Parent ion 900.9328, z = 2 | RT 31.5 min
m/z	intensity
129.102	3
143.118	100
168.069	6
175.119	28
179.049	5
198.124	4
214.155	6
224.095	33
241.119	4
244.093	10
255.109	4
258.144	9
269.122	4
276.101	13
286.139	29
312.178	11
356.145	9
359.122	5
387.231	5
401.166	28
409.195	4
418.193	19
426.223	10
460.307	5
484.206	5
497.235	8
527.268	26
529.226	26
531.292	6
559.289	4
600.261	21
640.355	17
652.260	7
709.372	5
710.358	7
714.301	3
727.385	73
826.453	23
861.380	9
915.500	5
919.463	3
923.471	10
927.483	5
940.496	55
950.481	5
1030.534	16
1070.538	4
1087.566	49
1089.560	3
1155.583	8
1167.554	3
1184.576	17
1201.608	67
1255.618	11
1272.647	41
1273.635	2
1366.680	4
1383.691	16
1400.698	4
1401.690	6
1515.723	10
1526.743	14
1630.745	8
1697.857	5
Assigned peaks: y1 = 175.119, y2 = 312.178, y3 = 426.223, y4 = 527.268, y5 = 640.355, y6 = 727.385, y7 = 826.453, y8 = 940.496, y9 = 1087.566, y10 = 1201.608, y11 = 1272.647, y12 = 1400.698, y13 = 1515.723, y14 = 1630.745, b2 = 286.139, b3 = 401.166, b4 = 529.226, b5 = 600.261, b6 = 714.301, b7 = 861.380, y3-NH3 = 409.195, y6-H2O = 709.372, y6-NH3 = 710.358, y8-NH3 = 923.471, y9-NH3 = 1070.538, y10-NH3 = 1184.576, y11-NH3 = 1255.618, a1 = 143.118, a2 = 258.144, int DQ = 244.093, int DDQ = 359.122
Call: [Carbamidomethyl]-LDDQANFNVSLTNHR
Confidence: probable, 90%
Mods: carbamidomethylation on the N-terminus; Monoisotopic mass: 1799.8551 Da; Precursor error: -2.2 ppm; Cleavages seen: 14 of 14; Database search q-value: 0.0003; From protein: Titin (Ttn, A2ASS6); Protein positions: 14492-14506; Taxon: Mus musculus; Order not fixed by the main ion series: none

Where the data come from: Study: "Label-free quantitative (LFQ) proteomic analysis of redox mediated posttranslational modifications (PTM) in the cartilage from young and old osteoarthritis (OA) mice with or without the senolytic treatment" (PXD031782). The biological source of the sample is Mus musculus. Sample details: strain: C57BL/6; material: knee joint cartilage; health: osteoarthritis (anterior cruciate ligament transection). Proteins were proteolysed with trypsin. Instrument for these spectra: Q Exactive HF.